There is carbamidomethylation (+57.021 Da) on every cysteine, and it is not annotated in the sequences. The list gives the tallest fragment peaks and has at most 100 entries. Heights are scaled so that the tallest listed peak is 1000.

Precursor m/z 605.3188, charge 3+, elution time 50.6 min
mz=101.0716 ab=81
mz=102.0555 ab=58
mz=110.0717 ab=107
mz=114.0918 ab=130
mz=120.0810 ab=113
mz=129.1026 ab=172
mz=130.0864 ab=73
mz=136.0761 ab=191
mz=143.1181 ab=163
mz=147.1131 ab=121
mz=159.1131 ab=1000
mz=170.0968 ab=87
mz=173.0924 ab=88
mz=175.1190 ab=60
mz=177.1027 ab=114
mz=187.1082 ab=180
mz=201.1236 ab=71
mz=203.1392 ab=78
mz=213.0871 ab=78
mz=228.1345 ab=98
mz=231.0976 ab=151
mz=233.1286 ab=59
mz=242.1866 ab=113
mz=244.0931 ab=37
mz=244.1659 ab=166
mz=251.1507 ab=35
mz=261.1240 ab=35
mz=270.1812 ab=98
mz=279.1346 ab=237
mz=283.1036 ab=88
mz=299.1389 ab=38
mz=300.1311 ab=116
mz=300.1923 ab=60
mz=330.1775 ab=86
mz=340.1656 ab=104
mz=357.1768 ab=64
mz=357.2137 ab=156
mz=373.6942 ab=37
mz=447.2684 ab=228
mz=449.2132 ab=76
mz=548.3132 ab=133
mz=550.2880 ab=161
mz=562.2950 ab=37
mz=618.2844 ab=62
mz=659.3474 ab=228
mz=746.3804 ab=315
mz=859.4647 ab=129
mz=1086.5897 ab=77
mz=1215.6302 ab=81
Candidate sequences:
1. SVNGQIENLISPDGSRK (confidence 0.99)
Error: +0.9 ppm
From protein: Collagen type III alpha 1 chain (COL3A1, A0A9L0T3T3)
Residues: 1237-1253
Protein's organism: Equus caballus
Residues the ladder does not order: S1-V2, N3-I6, N8-L9, G14-R16
Peak assignments: 159.1131 a2 | 746.3804 y7 | 659.3474 y6 | 447.2684 y4 | 187.1082 b2 | 129.1026 y1-H2O | 859.4647 y8 | 147.1131 y1 | 300.1311 int NGQ | 340.1656 b4-H2O | 228.1345 int NL | 330.1775 y6²⁺ | 101.0716 immonium Q | 1215.6302 y11 | 213.0871 int PD | 1086.5897 y10 | 130.0864 y1-NH3 | 201.1236 int IS | 357.1768 int IEN | 102.0555 immonium E | 562.2950 y5 | 244.0931 int EN | 373.6942 y7²⁺

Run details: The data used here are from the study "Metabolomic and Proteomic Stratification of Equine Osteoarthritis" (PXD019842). The specimen is from Equus caballus. Sample details: material: synovial fluid; extract: ProteoMiner depleted. The digest was prepared with trypsin. The instrument in this experiment was Q Exactive.